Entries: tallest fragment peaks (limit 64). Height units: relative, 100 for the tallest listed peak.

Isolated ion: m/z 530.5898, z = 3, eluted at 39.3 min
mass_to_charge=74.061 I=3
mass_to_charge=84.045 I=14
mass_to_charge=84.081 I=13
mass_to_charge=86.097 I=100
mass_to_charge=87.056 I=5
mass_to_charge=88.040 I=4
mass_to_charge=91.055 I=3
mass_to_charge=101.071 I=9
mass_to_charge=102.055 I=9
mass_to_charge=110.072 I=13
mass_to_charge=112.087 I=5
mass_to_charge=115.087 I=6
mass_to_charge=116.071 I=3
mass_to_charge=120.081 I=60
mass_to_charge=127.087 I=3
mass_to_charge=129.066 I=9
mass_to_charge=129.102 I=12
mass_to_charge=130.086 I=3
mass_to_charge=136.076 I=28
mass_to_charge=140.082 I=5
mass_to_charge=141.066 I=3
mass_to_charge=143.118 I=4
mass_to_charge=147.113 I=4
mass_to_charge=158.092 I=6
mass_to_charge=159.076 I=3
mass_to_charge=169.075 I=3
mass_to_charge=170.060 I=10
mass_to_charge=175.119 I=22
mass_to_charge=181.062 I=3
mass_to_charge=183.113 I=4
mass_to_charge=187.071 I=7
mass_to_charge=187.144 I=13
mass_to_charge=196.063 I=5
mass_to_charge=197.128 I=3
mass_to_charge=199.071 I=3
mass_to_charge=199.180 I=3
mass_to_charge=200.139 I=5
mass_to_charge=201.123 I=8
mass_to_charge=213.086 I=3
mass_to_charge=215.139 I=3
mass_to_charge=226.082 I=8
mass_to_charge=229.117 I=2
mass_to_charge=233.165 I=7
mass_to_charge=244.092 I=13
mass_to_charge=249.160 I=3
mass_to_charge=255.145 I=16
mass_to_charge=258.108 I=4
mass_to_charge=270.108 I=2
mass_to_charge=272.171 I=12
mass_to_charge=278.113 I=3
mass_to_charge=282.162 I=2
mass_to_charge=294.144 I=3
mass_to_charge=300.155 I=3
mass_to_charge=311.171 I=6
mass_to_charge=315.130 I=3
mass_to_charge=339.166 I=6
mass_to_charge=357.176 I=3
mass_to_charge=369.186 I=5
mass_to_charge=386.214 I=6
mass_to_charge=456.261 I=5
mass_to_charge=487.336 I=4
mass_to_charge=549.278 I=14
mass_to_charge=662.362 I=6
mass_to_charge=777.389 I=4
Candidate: ENIADAAGADLYNPR
Est. probability: 0.99
Lower-ranked matches: -
Mods: none
Chemical formula: C67H104N20O25
Error: -0.4 ppm
Matched intensity: 60%
Observed mass: 1588.748 Da
Order taken from the database: E1-N2, A4-A9
Peak identities:
imm(L/I): 86.097
imm(Y): 136.076
y1: 175.119
y2-NH3: 255.145
y4: 549.278
imm(E-H2O): 84.045
b2: 244.092
y2: 272.171
internal AG: 129.066
internal AG-CO: 101.071
a1: 102.055
b2-H2O: 226.082
internal DL-CO: 201.123
internal AD: 187.071
y1-NH3: 158.092
b3-H2O: 339.166
y5: 662.362
y3: 386.214
imm(N): 87.056
imm(R-NH3): 112.087
y3-NH3: 369.186
imm(D): 88.040
internal ADA: 258.108
y6: 777.389
internal AD-CO: 159.076
b3: 357.176
internal DAAG: 315.130
internal IAD: 300.155
internal YN: 278.113
internal DL: 229.117

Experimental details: Enzymatic digestion was performed using trypsin. Acquired with HCD fragmentation.